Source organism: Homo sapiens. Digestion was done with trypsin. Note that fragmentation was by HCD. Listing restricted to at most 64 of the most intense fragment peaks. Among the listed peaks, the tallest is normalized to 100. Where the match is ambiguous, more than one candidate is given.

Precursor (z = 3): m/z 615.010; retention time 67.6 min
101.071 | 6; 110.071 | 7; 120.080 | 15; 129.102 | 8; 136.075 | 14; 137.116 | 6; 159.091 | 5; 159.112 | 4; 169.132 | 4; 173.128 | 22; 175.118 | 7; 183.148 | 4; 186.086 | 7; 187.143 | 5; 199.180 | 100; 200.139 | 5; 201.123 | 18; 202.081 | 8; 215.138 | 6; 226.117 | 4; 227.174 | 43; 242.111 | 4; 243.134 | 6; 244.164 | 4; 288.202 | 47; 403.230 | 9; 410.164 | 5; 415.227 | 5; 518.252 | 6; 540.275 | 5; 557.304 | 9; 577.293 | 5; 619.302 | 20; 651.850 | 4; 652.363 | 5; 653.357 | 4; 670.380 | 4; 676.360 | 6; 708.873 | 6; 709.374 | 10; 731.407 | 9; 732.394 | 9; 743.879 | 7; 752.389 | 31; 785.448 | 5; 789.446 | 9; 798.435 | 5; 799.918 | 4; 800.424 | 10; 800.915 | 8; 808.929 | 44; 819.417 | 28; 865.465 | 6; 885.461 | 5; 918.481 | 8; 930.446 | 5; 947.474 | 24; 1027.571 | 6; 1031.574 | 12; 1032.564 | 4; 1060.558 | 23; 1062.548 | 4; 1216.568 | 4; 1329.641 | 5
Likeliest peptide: LIISNNKLQSLTDDLR (high, 99%)
PTMs: none | Molecular formula: C79H139N23O27 | Theoretical neutral mass: 1842.0211 Da | Protein's organism: Homo sapiens | Observed mass: 1842.008 Da
Ions assigned: 199.180 a(2), 288.202 y(2), 808.929 y(14)++, 227.174 b(2), 752.389 y(13)++, 819.417 y(7), 947.474 y(8), 1060.558 y(9), 173.128 internal IS-CO, 619.302 y(5), 201.123 internal IS, 800.424 y(14)-NH3++, 403.230 y(3), 202.081 internal SN, 175.118 y(1), 743.879 y(13)-NH3++, 865.465 y(15)++, 215.138 internal LT, 518.252 y(4), 101.071 imm Q, 708.873 y(12)++, 930.446 y(8)-NH3, 187.143 internal LT-CO, 799.918 y(14)-H2O++, 651.850 y(11)++